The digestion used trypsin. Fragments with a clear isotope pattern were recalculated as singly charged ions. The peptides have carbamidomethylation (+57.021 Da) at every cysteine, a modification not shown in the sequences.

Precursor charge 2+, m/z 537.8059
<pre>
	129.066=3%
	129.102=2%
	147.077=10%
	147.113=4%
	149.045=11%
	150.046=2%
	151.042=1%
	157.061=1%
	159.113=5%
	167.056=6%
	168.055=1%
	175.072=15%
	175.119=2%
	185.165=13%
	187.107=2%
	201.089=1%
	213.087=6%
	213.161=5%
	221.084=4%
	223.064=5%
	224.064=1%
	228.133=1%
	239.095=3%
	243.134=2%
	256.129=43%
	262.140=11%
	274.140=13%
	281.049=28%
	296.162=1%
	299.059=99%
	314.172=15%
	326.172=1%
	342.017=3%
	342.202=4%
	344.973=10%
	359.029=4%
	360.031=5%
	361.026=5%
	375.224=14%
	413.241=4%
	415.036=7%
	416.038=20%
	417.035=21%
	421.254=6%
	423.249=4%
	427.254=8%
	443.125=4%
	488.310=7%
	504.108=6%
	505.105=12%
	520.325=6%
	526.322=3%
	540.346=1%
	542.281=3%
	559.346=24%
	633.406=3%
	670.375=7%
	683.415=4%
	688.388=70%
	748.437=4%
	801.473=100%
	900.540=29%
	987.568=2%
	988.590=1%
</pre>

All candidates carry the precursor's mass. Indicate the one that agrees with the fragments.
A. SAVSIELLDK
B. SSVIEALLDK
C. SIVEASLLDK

SSVIEALLDK, option B.

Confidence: firm
Assigned peaks: y1 at 147.113 | y2 at 262.140 | y3 at 375.224 | y4 at 488.310 | y5 at 559.346 | y6 at 688.388 | y7 at 801.473 | y8 at 900.540 | y9 at 987.568 | b2 at 175.072 | b3 at 274.140 | y1-H2O at 129.102 | y6-H2O at 670.375 | b2-H2O at 157.061 | b3-H2O at 256.129 | a2 at 147.077 | int SV-CO at 159.113 | int VI-CO at 185.165 | int SV at 187.107 | int EA at 201.089 | int VI at 213.161 | int IE at 243.134 | int IEA-H2O at 296.162 | int IEA at 314.172 | int VIE at 342.202 | int VIEA at 413.241 | int IEAL at 427.254